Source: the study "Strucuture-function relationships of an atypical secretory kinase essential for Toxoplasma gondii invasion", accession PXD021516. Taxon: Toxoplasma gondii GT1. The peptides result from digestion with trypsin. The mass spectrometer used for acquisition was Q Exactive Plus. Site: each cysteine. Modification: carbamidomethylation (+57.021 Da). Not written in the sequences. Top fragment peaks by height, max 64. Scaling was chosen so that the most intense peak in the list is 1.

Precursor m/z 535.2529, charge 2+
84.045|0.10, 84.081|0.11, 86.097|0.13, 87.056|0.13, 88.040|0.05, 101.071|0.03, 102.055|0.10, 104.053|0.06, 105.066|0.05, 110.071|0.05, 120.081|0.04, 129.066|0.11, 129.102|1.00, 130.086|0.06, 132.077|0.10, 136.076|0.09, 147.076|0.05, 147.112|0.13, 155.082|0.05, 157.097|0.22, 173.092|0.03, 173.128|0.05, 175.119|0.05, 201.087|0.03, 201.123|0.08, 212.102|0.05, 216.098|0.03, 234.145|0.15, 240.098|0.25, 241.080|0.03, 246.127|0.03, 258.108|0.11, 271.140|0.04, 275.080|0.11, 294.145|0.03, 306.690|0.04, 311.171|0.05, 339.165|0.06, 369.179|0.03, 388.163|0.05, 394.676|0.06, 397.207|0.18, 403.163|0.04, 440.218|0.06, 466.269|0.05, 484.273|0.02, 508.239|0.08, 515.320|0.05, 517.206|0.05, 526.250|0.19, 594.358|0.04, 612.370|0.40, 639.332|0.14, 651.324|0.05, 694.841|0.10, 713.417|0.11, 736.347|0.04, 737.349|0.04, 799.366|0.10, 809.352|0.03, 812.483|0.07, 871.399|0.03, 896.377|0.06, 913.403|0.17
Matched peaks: 84.045 -> imm(E-18), 84.081 -> imm(K-17), 86.097 -> imm(L/I), 87.056 -> imm(N), 102.055 -> imm(E), 129.102 -> a2, 130.086 -> y1-17, 136.076 -> imm(Y), 147.112 -> y1, 157.097 -> b2, 234.145 -> y2, 271.140 -> b3, 275.080 -> internal-NC, 388.163 -> internal-NCI, 397.207 -> y3, 403.163 -> internal-CIE, 508.239 -> y4-18, 517.206 -> internal-NCIE, 526.250 -> y4, 639.332 -> y5, 799.366 -> y6, 896.377 -> y7-17, 913.403 -> y7
Top candidate: GVNCIEYSK
Confidence in the match: 99%
PTMs: only the fixed ones; Monoisotopic mass: 1068.4910 Da; Precursor error: +0.2 ppm; Intensity explained: 56%; Bonds covered: 7 of 8; Order taken from the database: G1-V2